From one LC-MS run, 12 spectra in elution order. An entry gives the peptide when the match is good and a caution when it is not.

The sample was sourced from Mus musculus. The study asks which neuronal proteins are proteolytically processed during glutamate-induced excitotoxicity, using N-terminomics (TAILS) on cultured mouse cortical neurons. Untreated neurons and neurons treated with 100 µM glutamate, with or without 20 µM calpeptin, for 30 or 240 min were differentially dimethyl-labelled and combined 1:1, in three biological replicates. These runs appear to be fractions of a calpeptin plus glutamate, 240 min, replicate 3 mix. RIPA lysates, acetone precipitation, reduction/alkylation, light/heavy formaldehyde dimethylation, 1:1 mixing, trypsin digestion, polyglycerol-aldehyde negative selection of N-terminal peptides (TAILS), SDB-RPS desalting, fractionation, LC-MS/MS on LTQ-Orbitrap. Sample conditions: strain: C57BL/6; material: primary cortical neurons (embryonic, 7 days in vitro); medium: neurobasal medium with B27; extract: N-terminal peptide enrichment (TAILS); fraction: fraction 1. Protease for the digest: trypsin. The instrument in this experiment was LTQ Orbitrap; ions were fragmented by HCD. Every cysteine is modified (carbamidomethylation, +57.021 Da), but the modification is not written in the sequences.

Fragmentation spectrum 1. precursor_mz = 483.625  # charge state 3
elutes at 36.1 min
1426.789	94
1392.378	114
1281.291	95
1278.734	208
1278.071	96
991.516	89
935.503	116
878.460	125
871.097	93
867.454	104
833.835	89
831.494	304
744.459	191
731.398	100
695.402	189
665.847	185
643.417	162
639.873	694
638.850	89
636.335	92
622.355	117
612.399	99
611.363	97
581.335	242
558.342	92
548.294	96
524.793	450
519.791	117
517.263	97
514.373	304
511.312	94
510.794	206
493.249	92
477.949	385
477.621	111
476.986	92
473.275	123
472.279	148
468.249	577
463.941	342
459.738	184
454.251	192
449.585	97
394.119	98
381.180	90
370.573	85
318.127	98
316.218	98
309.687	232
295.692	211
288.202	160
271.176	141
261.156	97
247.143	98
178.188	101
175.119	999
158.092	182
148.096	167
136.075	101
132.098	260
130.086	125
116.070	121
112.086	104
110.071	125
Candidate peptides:
1. RYQK(me3)STELLIR [fairly high, 85%]
Peak assignments:
R-NH3 immonium: 112.086
Y immonium: 136.075
y1-NH3: 158.092
y1: 175.119
y2-NH3: 271.176
y2: 288.202
b4++: 309.687
STE internal: 318.127
b7-NH3++: 459.738
b7++: 468.249
prec-H2O+++: 477.621
prec-NH3+++: 477.949
y4: 514.373
b8++: 524.793
b9++: 581.335
y5: 643.417
y6: 744.459
y7: 831.494
b7: 935.503

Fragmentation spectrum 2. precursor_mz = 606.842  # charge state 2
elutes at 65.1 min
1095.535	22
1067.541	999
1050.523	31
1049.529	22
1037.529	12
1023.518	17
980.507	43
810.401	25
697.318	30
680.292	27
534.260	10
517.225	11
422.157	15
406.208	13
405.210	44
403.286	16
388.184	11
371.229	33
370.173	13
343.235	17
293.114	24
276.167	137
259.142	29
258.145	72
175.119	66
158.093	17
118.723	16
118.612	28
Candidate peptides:
1. (me2+4)-ISGLIYEETR [fairly high, 90%]
Peak assignments:
y1-NH3: 158.093
y1: 175.119
SGL internal: 258.145
y2-NH3: 259.142
y2: 276.167
YE internal: 293.114
SGLI internal: 371.229
y3-NH3: 388.184
b4: 403.286
y3: 405.210
YEE internal: 422.157
y4-NH3: 517.225
y5-NH3: 680.292
y5: 697.318
y6: 810.401
y8: 980.507
y9-H2O: 1049.529
y9-NH3: 1050.523
y9: 1067.541

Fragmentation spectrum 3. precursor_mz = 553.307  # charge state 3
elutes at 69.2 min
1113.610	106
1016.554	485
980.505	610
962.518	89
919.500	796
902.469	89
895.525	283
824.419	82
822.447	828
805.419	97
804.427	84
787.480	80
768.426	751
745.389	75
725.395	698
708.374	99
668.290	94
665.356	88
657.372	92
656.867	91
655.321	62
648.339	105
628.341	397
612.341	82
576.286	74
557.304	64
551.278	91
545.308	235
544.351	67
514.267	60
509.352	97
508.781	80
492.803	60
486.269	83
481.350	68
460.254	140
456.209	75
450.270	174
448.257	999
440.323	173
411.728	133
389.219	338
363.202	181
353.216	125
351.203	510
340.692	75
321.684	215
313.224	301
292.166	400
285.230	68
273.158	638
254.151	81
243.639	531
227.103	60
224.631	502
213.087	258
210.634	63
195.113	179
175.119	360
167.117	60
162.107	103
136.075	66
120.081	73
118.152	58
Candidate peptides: no confident match

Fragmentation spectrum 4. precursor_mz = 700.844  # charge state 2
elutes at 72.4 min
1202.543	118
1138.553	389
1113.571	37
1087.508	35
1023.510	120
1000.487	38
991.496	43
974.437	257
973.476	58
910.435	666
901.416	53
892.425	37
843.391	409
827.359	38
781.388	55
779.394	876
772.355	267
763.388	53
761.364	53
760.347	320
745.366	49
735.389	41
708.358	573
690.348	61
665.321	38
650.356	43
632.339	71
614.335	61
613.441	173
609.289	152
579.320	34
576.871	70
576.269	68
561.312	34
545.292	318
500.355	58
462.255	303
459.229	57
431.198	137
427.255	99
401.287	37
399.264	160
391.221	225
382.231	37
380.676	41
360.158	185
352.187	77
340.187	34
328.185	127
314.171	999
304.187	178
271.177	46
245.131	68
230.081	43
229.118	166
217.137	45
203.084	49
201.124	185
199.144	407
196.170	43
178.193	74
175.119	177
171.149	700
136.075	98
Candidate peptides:
1. VVDLMAYM(ox)ASK(me2)E [fairly high, 90%]
Peak assignments:
Y immonium: 136.075
a2: 171.149
b2: 199.144
DL-CO internal: 201.124
MA internal: 203.084
LM-CO internal: 217.137
DL internal: 229.118
LM internal: 245.131
y2: 304.187
b3: 314.171
VDL internal: 328.185
DLM internal: 360.158
y3: 391.221
b4: 427.255
DLMA internal: 431.198
VDLM internal: 459.229
y4: 462.255
y5-CH4SO: 545.292
y5: 609.289
y6-CH4SO: 708.358
y6: 772.355
y7-CH4SO: 779.394
y7: 843.391
y8-CH4SO: 910.435
y8: 974.437
y9: 1087.508
y10: 1202.543

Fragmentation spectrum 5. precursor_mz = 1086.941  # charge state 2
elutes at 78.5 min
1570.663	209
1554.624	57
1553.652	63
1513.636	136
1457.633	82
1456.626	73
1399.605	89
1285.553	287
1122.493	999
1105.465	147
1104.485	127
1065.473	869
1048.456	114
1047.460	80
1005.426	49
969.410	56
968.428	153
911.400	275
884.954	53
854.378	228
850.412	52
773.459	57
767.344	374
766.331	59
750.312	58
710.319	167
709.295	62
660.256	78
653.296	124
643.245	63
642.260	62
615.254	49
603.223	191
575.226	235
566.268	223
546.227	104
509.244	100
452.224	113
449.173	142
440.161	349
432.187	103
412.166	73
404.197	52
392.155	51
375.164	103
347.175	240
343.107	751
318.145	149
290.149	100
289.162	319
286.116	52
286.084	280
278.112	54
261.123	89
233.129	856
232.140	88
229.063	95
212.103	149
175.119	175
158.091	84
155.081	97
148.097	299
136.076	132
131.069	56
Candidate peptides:
1. N(-nh3)MGGPYGGGNYGPGGSGGSGGYGGR [medium, 75%]
Peak assignments:
Y immonium: 136.076
GP internal: 155.081
y1-NH3: 158.091
y1: 175.119
GGP internal: 212.103
b2: 229.063
y2: 232.140
PY-CO internal: 233.129
PY internal: 261.123
NY internal: 278.112
b3: 286.084
GGGN internal: 286.116
y3: 289.162
GPY internal: 318.145
b4: 343.107
GGPY internal: 375.164
GGNY internal: 392.155
a5: 412.166
NYGP internal: 432.187
b5: 440.161
y4: 452.224
y5: 509.244
PYGGGN internal: 546.227
y6: 566.268
a6: 575.226
b6: 603.223
y7: 653.296
b7: 660.256
y8: 710.319
y9-NH3: 750.312
y9: 767.344
y10: 854.378
y11: 911.400
y12: 968.428
y13-H2O: 1047.460
y13-NH3: 1048.456
y13: 1065.473
y14-H2O: 1104.485
y14-NH3: 1105.465
y14: 1122.493
y15: 1285.553
y16: 1399.605
y17: 1456.626
y17 iso1: 1457.633
y18: 1513.636
y19-NH3: 1553.652
y19: 1570.663

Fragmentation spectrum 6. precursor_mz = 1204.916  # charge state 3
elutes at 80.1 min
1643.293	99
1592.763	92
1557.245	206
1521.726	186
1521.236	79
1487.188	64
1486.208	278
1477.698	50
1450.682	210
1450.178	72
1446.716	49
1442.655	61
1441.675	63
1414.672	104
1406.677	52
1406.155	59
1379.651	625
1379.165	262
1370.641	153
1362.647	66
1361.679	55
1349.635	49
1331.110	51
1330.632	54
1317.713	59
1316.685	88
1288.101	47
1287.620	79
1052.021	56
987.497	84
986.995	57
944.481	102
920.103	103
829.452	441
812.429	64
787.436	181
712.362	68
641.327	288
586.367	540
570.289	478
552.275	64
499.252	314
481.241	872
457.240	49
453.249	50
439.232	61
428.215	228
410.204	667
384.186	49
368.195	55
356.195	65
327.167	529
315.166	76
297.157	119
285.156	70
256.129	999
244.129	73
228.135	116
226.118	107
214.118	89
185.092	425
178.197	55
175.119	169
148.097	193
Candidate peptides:
1. AAAAATAAAAAAPSGGGGGGEEERLEEKSEDQDLQGLR selected as M+1 [low, 60%]
Peak assignments:
y1: 175.119
b3: 214.118
b4: 285.156
b5: 356.195
b6-H2O: 439.232
b6: 457.240
y5: 586.367
b11: 812.429
y7: 829.452
y8: 944.481

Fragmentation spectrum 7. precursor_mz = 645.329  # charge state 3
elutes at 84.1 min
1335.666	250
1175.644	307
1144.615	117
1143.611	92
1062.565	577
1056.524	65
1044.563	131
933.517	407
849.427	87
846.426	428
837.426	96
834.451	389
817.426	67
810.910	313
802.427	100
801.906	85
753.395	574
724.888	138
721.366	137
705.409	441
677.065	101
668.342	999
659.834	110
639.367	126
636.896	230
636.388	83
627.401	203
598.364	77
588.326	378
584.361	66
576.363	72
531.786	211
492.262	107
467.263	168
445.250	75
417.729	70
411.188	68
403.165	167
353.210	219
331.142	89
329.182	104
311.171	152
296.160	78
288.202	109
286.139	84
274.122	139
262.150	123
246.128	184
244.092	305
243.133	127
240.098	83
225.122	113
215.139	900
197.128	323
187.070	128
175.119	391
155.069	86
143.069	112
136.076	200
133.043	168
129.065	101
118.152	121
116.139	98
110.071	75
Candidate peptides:
1. EIADGLCLEVEGK(me2)MVSR [fairly high, 85%]
Peak assignments:
C(cam) immonium: 133.043
y1: 175.119
AD internal: 187.070
a2: 215.139
b2-H2O: 225.122
b2: 243.133
ADG internal: 244.092
LC-CO internal: 246.128
y2: 262.150
LC internal: 274.122
DGL internal: 286.139
b3-H2O: 296.160
GLC internal: 331.142
y6++: 353.210
CLE internal: 403.165
b4-H2O: 411.188
y7++: 417.729
y8++: 467.263
y4: 492.262
y9++: 531.786
y10++: 588.326
y11-NH3++: 659.834
y11++: 668.342
y6: 705.409
y12++: 724.888
y13++: 753.395
y14-H2O++: 801.906
y14++: 810.910
y7-NH3: 817.426
y7: 834.451
y15-H2O++: 837.426
y15++: 846.426
y8: 933.517
y9-H2O: 1044.563
y9: 1062.565
y10: 1175.644
y11: 1335.666

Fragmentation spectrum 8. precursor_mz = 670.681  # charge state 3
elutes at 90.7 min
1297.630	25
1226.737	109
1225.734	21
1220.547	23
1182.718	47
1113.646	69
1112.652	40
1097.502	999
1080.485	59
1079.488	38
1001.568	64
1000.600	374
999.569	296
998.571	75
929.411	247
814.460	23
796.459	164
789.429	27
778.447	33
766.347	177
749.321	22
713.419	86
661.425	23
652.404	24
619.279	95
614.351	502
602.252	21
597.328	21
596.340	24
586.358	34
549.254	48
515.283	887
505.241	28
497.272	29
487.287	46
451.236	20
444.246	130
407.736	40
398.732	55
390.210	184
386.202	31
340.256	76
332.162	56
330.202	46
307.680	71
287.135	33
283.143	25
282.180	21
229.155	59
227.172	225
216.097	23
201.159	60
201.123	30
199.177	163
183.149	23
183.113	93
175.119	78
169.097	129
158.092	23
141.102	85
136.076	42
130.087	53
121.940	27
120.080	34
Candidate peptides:
1. (me2)-TVTNAVVTVPAYFNDSQR [fairly high, 90%]
Peak assignments:
F immonium: 120.080
b1: 130.087
Y immonium: 136.076
PA-CO internal: 141.102
y1-NH3: 158.092
PA internal: 169.097
y1: 175.119
VT-H2O internal: 183.113
VT internal: 201.123
a2: 201.159
TN internal: 216.097
b2: 229.155
TNA internal: 287.135
b3: 330.202
PAY internal: 332.162
VTNA internal: 386.202
y3: 390.210
b4: 444.246
a5: 487.287
b5-H2O: 497.272
y4: 505.241
b5: 515.283
y9++: 549.254
a6: 586.358
b6-H2O: 596.340
b6-NH3: 597.328
y5-NH3: 602.252
b6: 614.351
y5: 619.279
b7: 713.419
y6-NH3: 749.321
y6: 766.347
b8-H2O: 796.459
b8: 814.460
y7: 929.411
y9-H2O: 1079.488
y9: 1097.502

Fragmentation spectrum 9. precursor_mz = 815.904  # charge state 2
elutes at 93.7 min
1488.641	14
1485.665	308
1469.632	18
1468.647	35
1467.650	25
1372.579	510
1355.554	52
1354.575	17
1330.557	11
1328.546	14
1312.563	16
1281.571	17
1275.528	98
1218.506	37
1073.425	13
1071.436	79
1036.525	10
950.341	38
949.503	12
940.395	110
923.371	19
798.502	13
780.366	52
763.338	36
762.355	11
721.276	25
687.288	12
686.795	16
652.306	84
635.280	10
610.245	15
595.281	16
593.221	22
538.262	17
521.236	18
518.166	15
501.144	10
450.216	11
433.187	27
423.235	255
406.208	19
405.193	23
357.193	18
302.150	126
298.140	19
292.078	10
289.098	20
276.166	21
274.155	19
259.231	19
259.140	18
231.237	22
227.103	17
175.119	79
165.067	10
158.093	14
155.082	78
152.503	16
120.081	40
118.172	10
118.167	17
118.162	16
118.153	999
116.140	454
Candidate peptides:
1. (me2+4)-IIPGFMCQGGDFTR [fairly high, 90%]
Peak assignments:
a1: 118.153
F immonium: 120.081
PG internal: 155.082
y1-NH3: 158.093
y1: 175.119
a2: 231.237
y2-NH3: 259.140
b2: 259.231
y2: 276.166
CQ internal: 289.098
MC internal: 292.078
PGF internal: 302.150
y3-NH3: 406.208
y3: 423.235
y4-NH3: 521.236
y4: 538.262
PGFMC internal: 593.221
y5: 595.281
y6-NH3: 635.280
y6: 652.306
y12++: 686.795
PGFMCQ internal: 721.276
y7-H2O: 762.355
y7-NH3: 763.338
y7: 780.366
y8-NH3: 923.371
y8: 940.395
b9: 1036.525
y9: 1071.436
y10: 1218.506
y11: 1275.528
y12-H2O: 1354.575
y12-NH3: 1355.554
y12: 1372.579
y13-H2O: 1467.650
y13-NH3: 1468.647
y13: 1485.665

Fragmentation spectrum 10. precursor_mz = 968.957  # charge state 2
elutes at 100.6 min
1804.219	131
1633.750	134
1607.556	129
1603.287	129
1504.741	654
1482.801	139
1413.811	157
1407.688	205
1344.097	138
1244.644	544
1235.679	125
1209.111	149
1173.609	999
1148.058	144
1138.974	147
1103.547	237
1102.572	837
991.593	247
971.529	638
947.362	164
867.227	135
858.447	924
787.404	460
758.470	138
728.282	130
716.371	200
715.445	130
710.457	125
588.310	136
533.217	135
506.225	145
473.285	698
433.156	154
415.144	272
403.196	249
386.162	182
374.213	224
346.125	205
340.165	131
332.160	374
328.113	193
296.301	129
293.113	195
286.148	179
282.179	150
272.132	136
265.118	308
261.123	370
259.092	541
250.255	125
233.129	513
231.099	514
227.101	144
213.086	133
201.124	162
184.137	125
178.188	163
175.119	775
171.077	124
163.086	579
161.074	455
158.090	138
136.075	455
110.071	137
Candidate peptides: unidentified

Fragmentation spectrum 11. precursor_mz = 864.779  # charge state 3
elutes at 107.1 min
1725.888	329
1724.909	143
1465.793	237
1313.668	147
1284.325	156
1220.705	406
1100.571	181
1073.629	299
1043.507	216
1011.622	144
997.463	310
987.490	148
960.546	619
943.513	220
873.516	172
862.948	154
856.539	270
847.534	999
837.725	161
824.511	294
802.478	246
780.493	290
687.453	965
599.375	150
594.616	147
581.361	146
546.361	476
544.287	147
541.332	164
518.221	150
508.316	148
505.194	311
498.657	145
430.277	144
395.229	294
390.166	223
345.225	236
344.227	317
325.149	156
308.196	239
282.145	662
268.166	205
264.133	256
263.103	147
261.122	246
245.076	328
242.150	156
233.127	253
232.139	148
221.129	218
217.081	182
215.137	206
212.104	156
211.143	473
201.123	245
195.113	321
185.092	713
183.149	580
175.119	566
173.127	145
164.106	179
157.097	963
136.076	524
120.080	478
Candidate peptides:
1. SPPLLGSESPYEDFLSADSK(me2)VLGR [fairly high, 85%]
Peak assignments:
F immonium: 120.080
Y immonium: 136.076
a2: 157.097
LS-CO internal: 173.127
y1: 175.119
PL-CO internal: 183.149
b2: 185.092
PP internal: 195.113
LS internal: 201.123
PL internal: 211.143
SE internal: 217.081
y2: 232.139
PY-CO internal: 233.127
ED internal: 245.076
PY internal: 261.122
DF internal: 263.103
b3-H2O: 264.133
b3: 282.145
PPL internal: 308.196
y6++: 344.227
y3: 345.225
PYE internal: 390.166
b4: 395.229
PYED internal: 505.194
b5: 508.316
y6: 687.453
y7: 802.478
y15++: 862.948
y8: 873.516
y9-NH3: 943.513
y9: 960.546
y10: 1073.629
y11: 1220.705

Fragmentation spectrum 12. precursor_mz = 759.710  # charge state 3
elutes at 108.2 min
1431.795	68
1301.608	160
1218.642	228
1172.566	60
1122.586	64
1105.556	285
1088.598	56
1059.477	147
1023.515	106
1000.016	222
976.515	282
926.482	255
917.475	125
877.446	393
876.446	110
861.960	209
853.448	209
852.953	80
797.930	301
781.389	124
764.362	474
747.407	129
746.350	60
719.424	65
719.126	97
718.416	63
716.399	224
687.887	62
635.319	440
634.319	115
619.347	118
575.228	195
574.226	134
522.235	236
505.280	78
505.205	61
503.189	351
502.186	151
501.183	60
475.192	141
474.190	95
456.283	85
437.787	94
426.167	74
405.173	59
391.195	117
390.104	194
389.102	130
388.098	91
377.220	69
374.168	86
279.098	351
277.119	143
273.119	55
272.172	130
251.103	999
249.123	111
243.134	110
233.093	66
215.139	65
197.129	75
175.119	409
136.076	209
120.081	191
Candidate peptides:
1. DYFEQYGK(me2)IEVIEIMTDR [fairly high, 90%]
Peak assignments:
F immonium: 120.081
Y immonium: 136.076
y1: 175.119
IE-CO internal: 215.139
IE internal: 243.134
FE-CO internal: 249.123
a2: 251.103
y2-NH3: 273.119
FE internal: 277.119
b2: 279.098
y3-NH3: 374.168
YGK(me2) internal: 377.220
y3: 391.195
b3: 426.167
GK(me2)IE internal: 456.283
y4-NH3: 505.205
QYGK(me2) internal: 505.280
y4: 522.235
y5: 635.319
y11++: 687.887
y12++: 716.399
y6-H2O: 746.350
y6: 764.362
y13++: 797.930
y14-H2O++: 852.953
y14-NH3++: 853.448
y14++: 861.960
y7: 877.446
y15-H2O++: 917.475
y15++: 926.482
y8: 976.515
y16++: 1000.016
b8: 1059.477
y9: 1105.556
b9: 1172.566
y10: 1218.642
b10: 1301.608
y12: 1431.795